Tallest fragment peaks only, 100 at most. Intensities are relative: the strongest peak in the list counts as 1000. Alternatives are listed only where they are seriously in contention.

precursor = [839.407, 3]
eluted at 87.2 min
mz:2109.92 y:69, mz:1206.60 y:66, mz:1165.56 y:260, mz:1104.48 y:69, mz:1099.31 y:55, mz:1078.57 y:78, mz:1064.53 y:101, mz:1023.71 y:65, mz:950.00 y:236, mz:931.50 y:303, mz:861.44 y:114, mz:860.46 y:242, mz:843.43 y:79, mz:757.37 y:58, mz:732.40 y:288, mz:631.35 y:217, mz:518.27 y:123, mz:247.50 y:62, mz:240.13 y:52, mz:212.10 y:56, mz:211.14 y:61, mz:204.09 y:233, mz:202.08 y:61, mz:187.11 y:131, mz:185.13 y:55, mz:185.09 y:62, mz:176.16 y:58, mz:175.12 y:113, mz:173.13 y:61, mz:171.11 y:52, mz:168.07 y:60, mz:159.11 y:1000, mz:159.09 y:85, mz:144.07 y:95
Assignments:
| m/z | ion |
|---|---|
| 159.11 | a2 |
| 175.12 | y1 |
| 187.11 | b2 |
| 518.27 | y4 |
| 631.35 | y5 |
| 732.40 | y6 |
| 843.43 | y7-NH3 |
| 860.46 | y7 |
| 931.50 | y8 |
| 950.00 | y15^2+ |
| 1064.53 | y17^2+ |
| 1078.57 | y9 |
| 1165.56 | y19^2+ |
Peptide: SVSDNDIRKYEMFAQTLQQSR (confidence 0.99)
Elemental formula: C106H170N32O37S
Calculated mass: 2515.2125 Da
Matched intensity: 67%
Bond coverage: 10 of 20
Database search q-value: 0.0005
Protein: Transitional endoplasmic reticulum ATPase (VCP, A0A3Q2HWP9)
Measured neutral mass: 2515.199 Da
Order taken from the database: S1-V2, S3-D4, N5-D6, I7-M12, Q18-S20

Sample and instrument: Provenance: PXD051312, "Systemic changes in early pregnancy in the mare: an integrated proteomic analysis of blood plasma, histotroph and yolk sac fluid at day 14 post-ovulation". Species of origin: Equus caballus. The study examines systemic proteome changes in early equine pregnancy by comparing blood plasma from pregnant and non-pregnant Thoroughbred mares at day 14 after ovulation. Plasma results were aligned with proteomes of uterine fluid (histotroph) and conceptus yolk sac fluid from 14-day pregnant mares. Protease used: trypsin. Precursor fragmentation: HCD.